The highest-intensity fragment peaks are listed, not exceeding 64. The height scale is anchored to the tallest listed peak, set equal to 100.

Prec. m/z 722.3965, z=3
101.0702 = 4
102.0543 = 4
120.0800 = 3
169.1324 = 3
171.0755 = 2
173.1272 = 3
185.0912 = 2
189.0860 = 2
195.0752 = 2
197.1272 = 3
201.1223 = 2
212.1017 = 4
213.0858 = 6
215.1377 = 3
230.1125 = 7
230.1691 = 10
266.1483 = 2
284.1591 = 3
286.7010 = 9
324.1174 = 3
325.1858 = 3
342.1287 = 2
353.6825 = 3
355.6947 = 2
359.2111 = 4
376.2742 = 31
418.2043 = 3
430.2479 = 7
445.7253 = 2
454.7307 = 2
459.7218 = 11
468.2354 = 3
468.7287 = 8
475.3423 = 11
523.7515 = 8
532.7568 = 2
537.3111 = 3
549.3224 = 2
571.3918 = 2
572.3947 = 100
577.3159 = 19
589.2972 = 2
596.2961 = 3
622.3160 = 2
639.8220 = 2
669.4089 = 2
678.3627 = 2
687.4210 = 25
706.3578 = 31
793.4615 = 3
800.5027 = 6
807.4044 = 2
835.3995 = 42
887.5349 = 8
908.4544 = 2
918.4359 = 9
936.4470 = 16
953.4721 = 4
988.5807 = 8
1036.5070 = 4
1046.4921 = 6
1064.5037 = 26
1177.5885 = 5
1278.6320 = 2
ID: [+229.1629]-EAFEETQLTSLDPVK[+229.1629] (very strong)
Share of listed intensity explained: 85% | Protein's organism: Felis catus | Stretches of unproven order: none
Interpreted peaks:
* 572.39 = y3
* 835.40 = b5
* 706.36 = b4
* 376.27 = y1
* 1064.50 = b7
* 687.42 = y4
* 577.32 = b3
* 936.45 = b6
* 475.34 = y2
* 230.17 = tag ion
* 286.70 = y3^2
* 918.44 = b6-H2O
* 988.58 = y7
* 887.53 = y6
* 430.25 = b2
* 230.11 = internal TQ
* 213.09 = internal DP
* 1046.49 = b7-H2O
* 800.50 = y5
* 1177.59 = b8
* 102.05 = E immonium
* 101.07 = Q immonium
* 359.21 = b1
* 1036.51 = a7
* 212.10 = internal TQ-H2O
* 120.08 = F immonium
* 169.13 = internal PV-CO
* 197.13 = internal PV
* 215.14 = internal LT
* 173.13 = internal SL-CO
* 807.40 = a5
* 171.08 = internal TS-H2O
* 201.12 = internal SL
* 185.09 = internal DP-CO
* 1278.63 = b9
* 908.45 = a6
* 549.32 = a3
* 189.09 = internal TS
* 678.36 = a4
* 669.41 = y4-H2O

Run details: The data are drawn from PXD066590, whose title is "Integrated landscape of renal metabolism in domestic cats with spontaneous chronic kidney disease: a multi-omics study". The specimen is from Felis catus. Sample conditions: material: kidney cortex. Proteolytic enzyme: trypsin. The spectra were recorded on Orbitrap Fusion Lumos.